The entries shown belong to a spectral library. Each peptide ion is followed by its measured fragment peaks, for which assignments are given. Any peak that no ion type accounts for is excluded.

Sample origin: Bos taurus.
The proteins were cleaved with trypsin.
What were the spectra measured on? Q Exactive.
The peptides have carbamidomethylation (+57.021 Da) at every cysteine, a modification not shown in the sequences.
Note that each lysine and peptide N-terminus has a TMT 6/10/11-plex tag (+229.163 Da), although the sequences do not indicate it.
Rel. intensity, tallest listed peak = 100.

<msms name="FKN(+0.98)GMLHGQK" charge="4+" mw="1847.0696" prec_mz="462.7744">
<mz_array>104.0525 110.0711 120.0804 195.0877 230.1700 349.7107 367.7527 376.2756 425.2651 429.9147 448.9182 453.7755 487.3078 500.2821 504.3332 519.2961 544.3306 561.3549 575.8376 698.4119</mz_array>
<intensity_array>3 100 2 4 25 13 3 19 31 2 2 16 4 3 9 32 3 41 28 4</intensity_array>
<annotation>"immonium M" "immonium H" "immonium F" "int HG" "cleaved tag" "y4(2+)" "b2(2+)" "y1" "b3(2+)" "b7(3+)" "b8(3+)" "b4(2+)" "y2-NH3" "y7(2+)" "y2" "b5(2+)" "y3-NH3" "y3" "b6(2+)" "y4"</annotation>
</msms>
ID confidence: 99%